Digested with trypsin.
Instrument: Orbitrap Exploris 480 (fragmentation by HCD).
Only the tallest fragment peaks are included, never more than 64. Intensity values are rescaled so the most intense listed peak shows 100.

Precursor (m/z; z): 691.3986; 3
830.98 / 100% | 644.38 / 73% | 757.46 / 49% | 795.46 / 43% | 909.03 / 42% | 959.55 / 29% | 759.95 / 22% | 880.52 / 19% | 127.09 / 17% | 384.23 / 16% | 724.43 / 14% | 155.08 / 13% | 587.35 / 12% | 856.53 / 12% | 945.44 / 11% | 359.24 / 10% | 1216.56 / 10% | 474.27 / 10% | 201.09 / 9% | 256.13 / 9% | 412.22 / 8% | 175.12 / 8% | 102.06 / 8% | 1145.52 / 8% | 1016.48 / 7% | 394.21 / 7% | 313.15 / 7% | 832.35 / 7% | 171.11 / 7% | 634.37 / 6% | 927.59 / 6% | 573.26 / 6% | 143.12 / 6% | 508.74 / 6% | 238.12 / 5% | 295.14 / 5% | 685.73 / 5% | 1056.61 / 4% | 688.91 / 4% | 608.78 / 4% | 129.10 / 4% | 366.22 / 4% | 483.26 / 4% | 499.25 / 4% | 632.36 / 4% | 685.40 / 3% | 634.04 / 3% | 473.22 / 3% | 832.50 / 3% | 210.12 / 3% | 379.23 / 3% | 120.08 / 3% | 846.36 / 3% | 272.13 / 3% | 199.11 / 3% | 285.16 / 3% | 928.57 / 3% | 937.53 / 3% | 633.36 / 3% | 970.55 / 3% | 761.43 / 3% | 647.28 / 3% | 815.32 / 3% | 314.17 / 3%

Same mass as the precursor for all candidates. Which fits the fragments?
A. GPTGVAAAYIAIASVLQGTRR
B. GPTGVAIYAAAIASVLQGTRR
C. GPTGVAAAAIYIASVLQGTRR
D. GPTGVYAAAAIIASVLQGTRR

C; GPTGVAAAAIYIASVLQGTRR.

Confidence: firm
Identified fragments: {"175.12": "y1", "632.36": "y11(2+)", "688.91": "y12(2+)", "724.43": "y13(2+)", "759.95": "y14(2+)", "795.46": "y15(2+)", "830.98": "y16(2+)", "880.52": "y17(2+)", "909.03": "y18(2+)", "959.55": "y19(2+)", "155.08": "b2", "256.13": "b3", "313.15": "b4", "412.22": "b5", "483.26": "b6", "970.55": "y9-NH3", "238.12": "b3-H2O", "295.14": "b4-H2O", "394.21": "b5-H2O", "127.09": "a2", "285.16": "a4", "384.23": "a5", "685.73": "parent-NH3(3+)", "199.11": "internal PT"}
Probably mixed in: AVDNVM[+15.9949]GEIAEAVIGLDALR (3+), giving b2 171.11, y3 359.24, y4 474.27, b5 499.25, y5 587.35, y6 644.38, y7 757.46, b8 832.35, y8 856.53, b9 945.44, b10 1016.48, y10 1056.61, b11 1145.52, b12 1216.56